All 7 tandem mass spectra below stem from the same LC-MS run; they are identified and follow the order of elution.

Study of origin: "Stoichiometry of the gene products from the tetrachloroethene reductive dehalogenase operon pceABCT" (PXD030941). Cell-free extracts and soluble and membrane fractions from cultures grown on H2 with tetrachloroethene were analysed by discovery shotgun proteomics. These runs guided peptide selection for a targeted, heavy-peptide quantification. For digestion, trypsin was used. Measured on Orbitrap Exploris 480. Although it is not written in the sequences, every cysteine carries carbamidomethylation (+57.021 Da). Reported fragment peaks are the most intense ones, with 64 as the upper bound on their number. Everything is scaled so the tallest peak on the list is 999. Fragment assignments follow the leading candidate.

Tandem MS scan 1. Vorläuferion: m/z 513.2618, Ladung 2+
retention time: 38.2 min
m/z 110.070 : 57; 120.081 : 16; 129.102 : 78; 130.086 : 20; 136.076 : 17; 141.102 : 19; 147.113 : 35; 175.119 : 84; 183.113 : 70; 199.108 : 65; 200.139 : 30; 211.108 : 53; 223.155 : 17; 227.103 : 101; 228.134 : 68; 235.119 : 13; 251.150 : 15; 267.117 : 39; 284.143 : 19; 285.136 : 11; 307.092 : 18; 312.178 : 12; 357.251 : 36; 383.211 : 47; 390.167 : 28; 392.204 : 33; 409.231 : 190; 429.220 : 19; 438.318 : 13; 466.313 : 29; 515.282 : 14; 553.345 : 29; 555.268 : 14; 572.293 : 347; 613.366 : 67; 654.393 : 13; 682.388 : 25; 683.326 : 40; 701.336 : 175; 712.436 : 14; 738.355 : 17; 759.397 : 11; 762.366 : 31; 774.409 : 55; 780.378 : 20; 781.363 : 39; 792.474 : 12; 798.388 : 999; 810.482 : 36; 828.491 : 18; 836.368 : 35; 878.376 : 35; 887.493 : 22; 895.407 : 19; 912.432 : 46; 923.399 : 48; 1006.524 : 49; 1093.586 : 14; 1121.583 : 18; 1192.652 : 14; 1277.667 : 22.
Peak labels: 798.388 y6 | 572.293 y4 | 409.231 y3 | 701.336 y5 | 227.103 internal-PE | 175.119 y1 | 228.134 b2 | 199.108 internal-PE-CO | 110.070 Imm-H | 211.108 b2-NH3 | 912.432 y7 | 683.326 y5-H2O | 781.363 y6-NH3 | 392.204 y3-NH3 | 200.139 a2 | 390.167 internal-PEY | 780.378 y6-H2O | 895.407 y7-NH3 | 136.076 Imm-Y | 555.268 y4-NH3 | 235.119 internal-PH | 312.178 y2
Best match: INPEYPHR
Confidence: almost certain

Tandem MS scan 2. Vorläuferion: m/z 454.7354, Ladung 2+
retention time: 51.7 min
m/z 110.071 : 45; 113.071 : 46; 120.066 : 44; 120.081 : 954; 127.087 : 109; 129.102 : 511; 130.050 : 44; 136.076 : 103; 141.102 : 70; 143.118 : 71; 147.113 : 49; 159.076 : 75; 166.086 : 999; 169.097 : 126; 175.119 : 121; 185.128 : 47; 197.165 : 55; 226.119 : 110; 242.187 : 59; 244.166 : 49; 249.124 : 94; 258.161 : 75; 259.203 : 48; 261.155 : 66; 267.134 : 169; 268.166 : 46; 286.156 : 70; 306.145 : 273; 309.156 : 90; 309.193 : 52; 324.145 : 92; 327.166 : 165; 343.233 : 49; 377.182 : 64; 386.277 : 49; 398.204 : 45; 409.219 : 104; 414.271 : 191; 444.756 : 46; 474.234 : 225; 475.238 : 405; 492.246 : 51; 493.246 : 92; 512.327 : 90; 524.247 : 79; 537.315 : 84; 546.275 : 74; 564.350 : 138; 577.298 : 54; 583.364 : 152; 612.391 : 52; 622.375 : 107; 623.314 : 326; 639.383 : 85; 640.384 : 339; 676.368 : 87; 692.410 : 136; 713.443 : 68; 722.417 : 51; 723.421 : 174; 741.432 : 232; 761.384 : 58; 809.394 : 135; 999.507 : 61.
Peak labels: 623.314 y5 | 809.394 y6 | 175.119 y1 | 409.219 y3 | 136.076 Imm-Y | 524.247 y4 | 258.161 a2 | 286.156 b2
Best match: VWVDYAR
Confidence: highly likely

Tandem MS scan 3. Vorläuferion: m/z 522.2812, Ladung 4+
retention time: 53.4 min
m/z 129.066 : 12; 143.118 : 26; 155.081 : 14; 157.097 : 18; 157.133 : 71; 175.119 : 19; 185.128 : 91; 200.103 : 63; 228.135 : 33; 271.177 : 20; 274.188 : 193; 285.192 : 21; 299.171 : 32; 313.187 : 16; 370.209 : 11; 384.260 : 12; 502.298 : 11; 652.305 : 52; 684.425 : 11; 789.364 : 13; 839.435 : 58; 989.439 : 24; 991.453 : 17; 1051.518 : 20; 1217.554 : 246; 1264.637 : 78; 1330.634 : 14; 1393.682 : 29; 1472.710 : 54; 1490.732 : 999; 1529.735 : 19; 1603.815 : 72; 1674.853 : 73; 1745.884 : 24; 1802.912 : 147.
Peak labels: 1490.732 y13 | 274.188 y2 | 1802.912 y17 | 185.128 b2 | 1264.637 y11 | 1674.853 y15 | 1603.815 y14 | 157.133 a2 | 200.103 internal-GAA | 839.435 y7 | 1472.710 y13-H2O | 652.305 internal-PEGRPD | 228.135 internal-AVG | 299.171 internal-AVGA | 1393.682 y12 | 1745.884 y16 | 1051.518 y9 | 175.119 y1 | 157.097 internal-VG | 313.187 internal-GAAI | 129.066 internal-GA | 502.298 y4
Best match: IAVGAAIPEGRPDHAEIDVR
Confidence: almost certain

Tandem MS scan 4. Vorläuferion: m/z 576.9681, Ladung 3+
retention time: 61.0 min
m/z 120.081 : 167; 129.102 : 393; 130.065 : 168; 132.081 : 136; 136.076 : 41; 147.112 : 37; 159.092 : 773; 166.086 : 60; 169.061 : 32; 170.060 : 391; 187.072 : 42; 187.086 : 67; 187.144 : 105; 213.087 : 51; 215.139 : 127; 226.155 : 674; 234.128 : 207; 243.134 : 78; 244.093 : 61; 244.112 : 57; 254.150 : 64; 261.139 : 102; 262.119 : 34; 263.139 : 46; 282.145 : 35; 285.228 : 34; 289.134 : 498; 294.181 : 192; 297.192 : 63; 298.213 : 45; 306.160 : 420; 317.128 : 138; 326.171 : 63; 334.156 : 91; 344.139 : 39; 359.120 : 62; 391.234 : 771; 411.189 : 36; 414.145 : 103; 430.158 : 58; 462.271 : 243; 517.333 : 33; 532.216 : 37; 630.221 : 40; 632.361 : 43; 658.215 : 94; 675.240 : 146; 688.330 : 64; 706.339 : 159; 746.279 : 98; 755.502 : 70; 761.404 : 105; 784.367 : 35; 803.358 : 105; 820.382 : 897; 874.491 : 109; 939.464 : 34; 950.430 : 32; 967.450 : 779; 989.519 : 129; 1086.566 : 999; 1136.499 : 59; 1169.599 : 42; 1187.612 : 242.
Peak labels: 1086.566 y9 | 129.102 y1-H2O | 1187.612 y10 | 989.519 y8 | 874.491 y7 | 761.404 y6 | 632.361 y5 | 1169.599 y10-H2O | 187.072 b2 | 147.112 y1 | 411.189 b4-H2O | 282.145 b3-H2O | 517.333 y4 | 169.061 b2-H2O
Best match: EGIEITPDLEDELKK
Confidence: almost certain
Further peaks fit a co-eluting peptide: WFNEDAPKF (2+, m/z 577.27): 166.086 y1 | 294.181 y2 | 334.156 b2 | 391.234 y3 | 462.271 y4 | 706.339 y6 | 820.382 y7 | 967.450 y8

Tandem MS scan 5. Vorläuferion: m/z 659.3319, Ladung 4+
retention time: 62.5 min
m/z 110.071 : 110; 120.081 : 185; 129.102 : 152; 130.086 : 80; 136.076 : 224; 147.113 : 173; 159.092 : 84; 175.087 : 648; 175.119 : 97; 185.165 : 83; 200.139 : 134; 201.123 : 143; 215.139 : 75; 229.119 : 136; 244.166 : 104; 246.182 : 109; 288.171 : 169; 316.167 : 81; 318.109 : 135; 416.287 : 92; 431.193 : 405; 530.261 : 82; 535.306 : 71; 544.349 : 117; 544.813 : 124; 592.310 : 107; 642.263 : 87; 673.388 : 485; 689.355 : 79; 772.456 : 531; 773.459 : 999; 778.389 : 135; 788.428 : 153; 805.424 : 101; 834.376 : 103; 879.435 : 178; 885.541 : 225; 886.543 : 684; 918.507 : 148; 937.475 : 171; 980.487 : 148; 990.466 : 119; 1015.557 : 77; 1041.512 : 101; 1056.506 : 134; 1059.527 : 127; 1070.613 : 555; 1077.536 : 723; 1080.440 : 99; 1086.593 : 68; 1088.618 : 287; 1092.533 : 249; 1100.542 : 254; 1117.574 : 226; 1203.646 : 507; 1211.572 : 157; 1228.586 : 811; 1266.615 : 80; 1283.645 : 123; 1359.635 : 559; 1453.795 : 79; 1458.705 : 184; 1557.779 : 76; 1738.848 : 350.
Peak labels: 1228.586 b10 | 1077.536 y9 | 1359.635 b11 | 1738.848 b15-NH3 | 1100.542 b9 | 136.076 Imm-Y | 120.081 Imm-F | 1458.705 b12 | 879.435 y7 | 147.113 y1 | 937.475 b8 | 288.171 b5-H2O++ | 1211.572 b10-NH3 | 129.102 y1-H2O | 980.487 y8 | 778.389 y6 | 1059.527 y9-H2O | 110.071 Imm-H | 592.310 y5 | 244.166 y2 | 805.424 b7-H2O | 159.092 Imm-W | 130.086 y1-NH3 | 1557.779 b13
Best match: IKDHVTENYQMVVPTTWNFSPK
Confidence: almost certain

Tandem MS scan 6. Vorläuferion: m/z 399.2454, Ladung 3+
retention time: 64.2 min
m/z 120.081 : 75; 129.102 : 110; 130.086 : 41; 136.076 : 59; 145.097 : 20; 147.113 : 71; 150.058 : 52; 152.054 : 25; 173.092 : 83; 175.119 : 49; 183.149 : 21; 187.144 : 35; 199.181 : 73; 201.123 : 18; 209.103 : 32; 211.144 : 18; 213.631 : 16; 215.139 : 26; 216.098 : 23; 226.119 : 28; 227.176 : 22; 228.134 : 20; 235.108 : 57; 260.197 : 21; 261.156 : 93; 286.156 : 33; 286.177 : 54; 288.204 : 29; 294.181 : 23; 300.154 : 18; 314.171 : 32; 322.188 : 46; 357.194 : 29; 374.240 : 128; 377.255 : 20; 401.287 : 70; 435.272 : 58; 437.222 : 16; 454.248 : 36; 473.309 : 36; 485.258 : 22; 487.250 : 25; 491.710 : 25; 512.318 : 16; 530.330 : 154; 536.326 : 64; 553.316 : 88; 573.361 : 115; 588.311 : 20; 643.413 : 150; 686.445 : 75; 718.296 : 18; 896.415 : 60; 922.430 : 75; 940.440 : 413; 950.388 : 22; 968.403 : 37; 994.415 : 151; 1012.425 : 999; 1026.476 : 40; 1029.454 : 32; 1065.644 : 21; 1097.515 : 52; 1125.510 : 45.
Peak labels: 530.330 y4 | 643.413 y5 | 553.316 b5 | 401.287 y3 | 175.119 y1 | 454.248 b4 | 288.204 y2 | 357.194 b3 | 512.318 y4-H2O | 437.222 b4-NH3
Best match: KMPPVLELIR
Confidence: highly likely

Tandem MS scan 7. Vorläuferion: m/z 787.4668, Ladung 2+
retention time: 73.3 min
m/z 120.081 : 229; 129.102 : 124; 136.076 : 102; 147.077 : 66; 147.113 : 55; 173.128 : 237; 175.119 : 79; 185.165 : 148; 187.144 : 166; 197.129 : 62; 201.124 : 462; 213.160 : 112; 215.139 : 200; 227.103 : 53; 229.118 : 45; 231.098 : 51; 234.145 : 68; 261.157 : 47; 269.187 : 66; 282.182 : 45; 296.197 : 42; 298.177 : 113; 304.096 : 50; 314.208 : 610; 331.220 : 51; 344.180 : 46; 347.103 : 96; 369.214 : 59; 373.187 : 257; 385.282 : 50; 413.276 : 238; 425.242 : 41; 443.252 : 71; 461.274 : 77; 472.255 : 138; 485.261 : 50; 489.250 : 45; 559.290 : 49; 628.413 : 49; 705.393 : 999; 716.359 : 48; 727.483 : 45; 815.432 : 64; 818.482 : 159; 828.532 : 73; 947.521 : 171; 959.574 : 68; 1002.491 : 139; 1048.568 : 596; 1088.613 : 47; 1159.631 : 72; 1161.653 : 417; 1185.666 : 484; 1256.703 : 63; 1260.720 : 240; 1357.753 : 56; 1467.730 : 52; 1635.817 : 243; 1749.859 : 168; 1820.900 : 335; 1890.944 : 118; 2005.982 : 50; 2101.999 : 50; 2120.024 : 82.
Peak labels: 705.393 y6 | 314.208 b3 | 1048.568 y9 | 201.124 b2 | 1161.653 y10 | 373.187 internal-PFQ | 1260.720 y11 | 413.276 b4 | 173.128 a2 | 120.081 Imm-F | 215.139 internal-IT | 947.521 y8 | 187.144 internal-IT-CO | 818.482 y7 | 185.165 internal-IV-CO | 472.255 internal-PFQV | 129.102 y1-H2O | 213.160 internal-IV | 461.274 y4 | 443.252 internal-VITE | 234.145 y2 | 197.129 internal-IT-H2O | 147.113 y1 | 231.098 internal-TE | 385.282 a4 | 559.290 internal-PFQVS | 344.180 internal-ITE | 296.197 b3-H2O
Best match: SLIVITEIPFQVSK
Confidence: almost certain